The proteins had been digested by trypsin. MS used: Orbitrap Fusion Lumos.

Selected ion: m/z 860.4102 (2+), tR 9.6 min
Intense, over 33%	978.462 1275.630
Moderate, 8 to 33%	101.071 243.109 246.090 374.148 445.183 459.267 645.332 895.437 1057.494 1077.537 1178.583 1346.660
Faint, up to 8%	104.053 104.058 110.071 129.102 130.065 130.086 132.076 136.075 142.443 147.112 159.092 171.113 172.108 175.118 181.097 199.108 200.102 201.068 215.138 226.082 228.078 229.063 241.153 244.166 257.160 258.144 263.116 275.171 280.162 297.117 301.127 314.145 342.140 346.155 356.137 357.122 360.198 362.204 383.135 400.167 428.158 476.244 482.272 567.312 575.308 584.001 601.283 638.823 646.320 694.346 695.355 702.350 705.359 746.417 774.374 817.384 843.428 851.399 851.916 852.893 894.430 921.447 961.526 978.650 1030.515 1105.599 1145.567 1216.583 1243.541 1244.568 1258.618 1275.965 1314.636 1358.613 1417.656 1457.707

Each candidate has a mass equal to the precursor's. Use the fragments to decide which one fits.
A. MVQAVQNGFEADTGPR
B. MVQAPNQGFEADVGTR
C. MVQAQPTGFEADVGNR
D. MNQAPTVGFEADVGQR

Result: D, MNQAPTVGFEADVGQR.

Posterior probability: 0.99
Peak assignments: immonium Q (101.07), immonium M (104.05), int(PT-CO) (171.11), int(QA-CO) (172.11), y1 (175.12), int(PT-H2O) (181.10), int(PT) (199.11), int(QA) (200.10), b2-H2O (228.08), b2-NH3 (229.06), int(NQ) (243.11), b2 (246.09), int(TVG) (258.14), int(NQA) (314.15), a3 (346.16), b3-H2O (356.14), b3-NH3 (357.12), y3 (360.20), b3 (374.15), b4-NH3 (428.16), b4 (445.18), y4 (459.27), y6 (645.33), y7 (774.37), precursor-H2O++ (851.40), y8 (921.45), y9 (978.46), y10 (1077.54), y11 (1178.58), b12-H2O (1243.54), y12-NH3 (1258.62), y12 (1275.63), y13 (1346.66), b14 (1417.66), y14-NH3 (1457.71)